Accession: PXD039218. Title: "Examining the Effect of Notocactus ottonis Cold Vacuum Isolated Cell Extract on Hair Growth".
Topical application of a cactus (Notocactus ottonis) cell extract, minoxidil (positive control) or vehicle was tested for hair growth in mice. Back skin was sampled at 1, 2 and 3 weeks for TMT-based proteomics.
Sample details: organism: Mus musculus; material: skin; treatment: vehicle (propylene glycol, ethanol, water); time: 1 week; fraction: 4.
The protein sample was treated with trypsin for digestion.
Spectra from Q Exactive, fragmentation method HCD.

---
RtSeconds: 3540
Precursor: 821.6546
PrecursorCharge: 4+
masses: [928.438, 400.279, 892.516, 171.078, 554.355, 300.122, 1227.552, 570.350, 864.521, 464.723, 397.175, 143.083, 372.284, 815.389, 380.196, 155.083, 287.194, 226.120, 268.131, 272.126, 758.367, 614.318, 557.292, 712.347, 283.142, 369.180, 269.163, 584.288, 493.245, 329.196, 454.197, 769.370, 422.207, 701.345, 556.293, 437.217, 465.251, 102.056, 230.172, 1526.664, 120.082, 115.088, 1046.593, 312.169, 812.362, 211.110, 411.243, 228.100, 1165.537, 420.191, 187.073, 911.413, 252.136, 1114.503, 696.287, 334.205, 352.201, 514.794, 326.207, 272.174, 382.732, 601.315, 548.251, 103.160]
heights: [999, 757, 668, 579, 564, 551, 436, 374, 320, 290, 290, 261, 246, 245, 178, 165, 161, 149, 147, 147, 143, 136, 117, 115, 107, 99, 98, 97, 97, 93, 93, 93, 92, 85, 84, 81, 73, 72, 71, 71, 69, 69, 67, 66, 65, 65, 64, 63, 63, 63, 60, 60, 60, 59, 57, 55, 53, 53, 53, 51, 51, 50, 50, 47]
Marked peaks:
ion	m/z
immonium E	102.056
immonium F	120.082
P(ox)G-CO internal	143.083
GP internal	155.083
P(ox)G internal	171.078
GE internal	187.073
PP(ox) internal	211.110
PQ internal	226.120
P(ox)GG internal	228.100
intact tag	230.172
GPP internal	252.136
P(ox)GP internal	268.131
y2	272.174
GPQ internal	283.142
b1	287.194
P(ox)GE internal	300.122
y3-NH3	312.169
y3	329.196
a2	372.284
PGPQ internal	380.196
PP(ox)GE internal	397.175
b2	400.279
P(ox)GPPG internal	422.207
PGPQG internal	437.217
y10^2	464.723
P(ox)GPPGA internal	493.245
y5	557.292
b4	570.350
PGPQGF internal	584.288
y6	614.318
y7	701.345
y8	758.367
y17^2	812.362
y9	815.389
a8	864.521
b8	892.516
y10-NH3	911.413
y10	928.438
b10	1046.593
y12	1114.503
y13	1227.552
y16	1526.664
Matches: {"(tmt)-GLP(ox)GPPGAPGPQGFQGPP(ox)GEP(ox)GEP(ox)GGSGPMGPR": 0.35, "(tmt)-GLPGPP(ox)GAPGPQGFQGPP(ox)GEP(ox)GEP(ox)GGSGPMGPR": 0.35}
Measured neutral mass: 3282.589 Da